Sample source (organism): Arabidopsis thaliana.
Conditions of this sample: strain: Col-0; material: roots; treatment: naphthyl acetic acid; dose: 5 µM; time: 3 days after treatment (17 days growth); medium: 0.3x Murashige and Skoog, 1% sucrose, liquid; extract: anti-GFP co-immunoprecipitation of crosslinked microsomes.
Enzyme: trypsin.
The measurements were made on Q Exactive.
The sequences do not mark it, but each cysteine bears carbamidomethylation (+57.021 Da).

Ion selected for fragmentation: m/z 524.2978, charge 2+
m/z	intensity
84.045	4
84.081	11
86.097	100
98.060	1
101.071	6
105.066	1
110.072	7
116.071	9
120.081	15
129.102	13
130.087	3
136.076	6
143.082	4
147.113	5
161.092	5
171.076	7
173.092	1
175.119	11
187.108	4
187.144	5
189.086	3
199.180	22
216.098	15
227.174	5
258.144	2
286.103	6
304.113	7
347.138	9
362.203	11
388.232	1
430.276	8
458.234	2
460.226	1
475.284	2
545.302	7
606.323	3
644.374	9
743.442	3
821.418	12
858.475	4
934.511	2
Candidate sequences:
1. ILSQMLSQK (confident)
Modified residues: none; Formula: C45H82N12O14S; Monoisotopic mass: 1046.5794 Da; Precursor error: +1.6 ppm; Matched intensity: 64%; Backbone bonds with an ion: 6 of 8; Precursor neutral mass: 1046.581 Da
Ions assigned: 84.045 = imm(Q-NH3); 84.081 = imm(K-NH3); 86.097 = imm(L/I); 101.071 = imm(Q); 129.102 = y(1)-H2O; 130.087 = y(1)-NH3; 147.113 = y(1); 199.180 = a(2); 216.098 = int(SQ); 227.174 = b(2); 258.144 = y(2)-NH3; 347.138 = int(SQM); 362.203 = y(3); 475.284 = y(4); 606.323 = y(5); 821.418 = y(7); 934.511 = y(8)